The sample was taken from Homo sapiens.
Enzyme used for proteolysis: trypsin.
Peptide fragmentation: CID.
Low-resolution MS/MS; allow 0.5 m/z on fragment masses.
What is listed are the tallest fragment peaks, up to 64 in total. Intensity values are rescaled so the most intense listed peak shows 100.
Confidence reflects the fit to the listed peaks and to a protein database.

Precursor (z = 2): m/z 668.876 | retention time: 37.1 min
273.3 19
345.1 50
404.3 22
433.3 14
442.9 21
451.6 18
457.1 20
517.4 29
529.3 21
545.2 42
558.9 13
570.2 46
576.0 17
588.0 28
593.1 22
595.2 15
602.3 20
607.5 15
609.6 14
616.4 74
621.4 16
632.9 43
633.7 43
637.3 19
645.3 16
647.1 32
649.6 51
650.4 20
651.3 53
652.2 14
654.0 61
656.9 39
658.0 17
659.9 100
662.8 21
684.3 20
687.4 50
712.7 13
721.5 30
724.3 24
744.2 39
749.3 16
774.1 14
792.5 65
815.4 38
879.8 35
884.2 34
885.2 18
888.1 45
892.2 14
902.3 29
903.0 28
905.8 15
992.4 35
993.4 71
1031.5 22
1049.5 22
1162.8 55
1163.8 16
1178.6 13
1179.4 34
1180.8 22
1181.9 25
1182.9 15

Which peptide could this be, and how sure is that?
(tmt)-DSLAAGASFLR (very strong)

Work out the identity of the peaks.
659.9 = prec-H2O^2+ | 616.4 = b4 | 792.5 = y8 | 687.4 = b5 | 345.1 = b1 | 545.2 = b3 | 744.2 = b6 | 815.4 = b7 | 992.4 = y10 | 721.5 = y7 | 517.4 = a3 | 902.3 = b8 | 1031.5 = b9-H2O | 404.3 = a2 | 593.1 = y5 | 1049.5 = b9

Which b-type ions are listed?
b1, b3, b4, b5, b6, b7, b8 and b9.

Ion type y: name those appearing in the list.
y5, y7, y8 and y10.

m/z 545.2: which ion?
mz=545.2; ion=b3; description=the first 3 residues (DSL), charge 1+